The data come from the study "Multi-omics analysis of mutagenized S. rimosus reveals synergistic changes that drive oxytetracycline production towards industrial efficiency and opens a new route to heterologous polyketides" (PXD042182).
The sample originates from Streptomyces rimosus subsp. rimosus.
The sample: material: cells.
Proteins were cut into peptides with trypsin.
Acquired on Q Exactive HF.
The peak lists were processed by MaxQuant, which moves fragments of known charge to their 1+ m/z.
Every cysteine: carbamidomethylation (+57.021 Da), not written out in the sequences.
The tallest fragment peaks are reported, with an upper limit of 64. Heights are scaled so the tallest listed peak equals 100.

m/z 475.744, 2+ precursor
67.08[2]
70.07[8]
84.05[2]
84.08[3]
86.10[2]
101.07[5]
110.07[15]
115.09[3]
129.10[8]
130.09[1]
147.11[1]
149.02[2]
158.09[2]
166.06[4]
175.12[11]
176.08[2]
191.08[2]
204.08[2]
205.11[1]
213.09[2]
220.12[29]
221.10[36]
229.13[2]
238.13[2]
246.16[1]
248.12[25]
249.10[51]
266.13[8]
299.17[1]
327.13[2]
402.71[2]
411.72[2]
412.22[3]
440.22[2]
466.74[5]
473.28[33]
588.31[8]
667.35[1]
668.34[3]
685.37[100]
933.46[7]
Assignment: QHPDGGIAR (confidence 0.99)
Modifications: none
Molecular formula: C39H63N15O13
Calculated mass: 949.4730 Da
Intensity explained: 73%
Bonds covered: 6 of 8
Order not shown by the fragments: G5-I7
Fragment annotation:
  70.07 P immonium
  84.05 Q-NH3 immonium
  86.10 L/I immonium
  101.07 a1
  110.07 H immonium
  158.09 y1-NH3
  175.12 y1
  213.09 PD internal
  229.13 y2-NH3
  238.13 a2
  246.16 y2
  248.12 b2-H2O
  249.10 b2-NH3
  266.13 b2
  299.17 GGIA internal
  327.13 PDGG internal
  402.71 y8-H2O²⁺
  411.72 y8²⁺
  440.22 PDGGI internal
  466.74 precursor-H2O²⁺
  473.28 y5
  588.31 y6
  667.35 y7-H2O
  668.34 y7-NH3
  685.37 y7